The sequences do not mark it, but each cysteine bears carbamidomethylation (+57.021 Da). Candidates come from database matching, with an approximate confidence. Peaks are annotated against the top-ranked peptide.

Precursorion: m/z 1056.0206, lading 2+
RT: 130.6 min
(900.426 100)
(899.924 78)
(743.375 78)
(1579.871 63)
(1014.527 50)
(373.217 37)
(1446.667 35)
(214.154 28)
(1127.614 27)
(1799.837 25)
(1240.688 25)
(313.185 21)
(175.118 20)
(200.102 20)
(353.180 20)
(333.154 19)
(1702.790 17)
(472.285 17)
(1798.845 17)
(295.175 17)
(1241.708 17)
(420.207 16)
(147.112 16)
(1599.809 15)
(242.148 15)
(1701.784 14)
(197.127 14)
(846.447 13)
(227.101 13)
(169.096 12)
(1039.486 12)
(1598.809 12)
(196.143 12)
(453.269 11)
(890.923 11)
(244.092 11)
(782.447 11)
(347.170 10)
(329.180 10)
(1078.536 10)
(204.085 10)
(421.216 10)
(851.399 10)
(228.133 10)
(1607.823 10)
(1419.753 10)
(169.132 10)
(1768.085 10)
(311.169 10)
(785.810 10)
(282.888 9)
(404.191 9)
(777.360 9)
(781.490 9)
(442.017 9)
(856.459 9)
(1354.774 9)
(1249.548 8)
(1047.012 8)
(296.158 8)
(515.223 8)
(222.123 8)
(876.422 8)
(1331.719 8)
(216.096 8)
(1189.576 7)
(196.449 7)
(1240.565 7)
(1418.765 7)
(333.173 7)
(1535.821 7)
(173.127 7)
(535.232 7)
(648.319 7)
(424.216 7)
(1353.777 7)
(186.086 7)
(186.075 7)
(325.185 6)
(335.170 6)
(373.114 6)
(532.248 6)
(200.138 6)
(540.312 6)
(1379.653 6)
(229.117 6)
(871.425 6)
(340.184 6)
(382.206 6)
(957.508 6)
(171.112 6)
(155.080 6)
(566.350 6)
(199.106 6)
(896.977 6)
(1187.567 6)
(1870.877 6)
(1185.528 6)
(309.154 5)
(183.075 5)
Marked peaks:
y(1)	147.112
a(2)	214.154
b(2)	242.148
b(3)-H2O	295.175
b(3)-NH3	296.158
b(3)	313.185
y(3)	333.173
internal-PPGT	353.180
y(4)	420.207
y(5)	535.232
y(6)	648.319
y(7)	777.360
y(15)²⁺	851.399
y(8)	876.422
y(16)-H2O²⁺	890.923
y(16)²⁺	899.924
y(16)²⁺ isotope	900.426
y(9)	1039.486
prec-H2O²⁺	1047.012
y(12)	1446.667
y(15)	1701.784
y(15) isotope	1702.790
y(16)	1798.845
y(16) isotope	1799.837
Assignment: QIAPPGTPYFYVELDSGEK
Chance of being right: 99%
Chemical formula: C98H143N21O31
Monoisotopic mass: 2110.0259 Da
Precursor error: +0.4 ppm
Protein: CWF19-like protein 1 (CWF19L1, A0A671YAG3)
Observed mass: 2110.027 Da

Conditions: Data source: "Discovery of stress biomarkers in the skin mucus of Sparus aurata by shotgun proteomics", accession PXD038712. The sample was prepared from Sparus aurata. Recorded for this sample: material: skin mucus; treatment: hypoxia. Digest: trypsin. Mass spectrometer used: Q Exactive.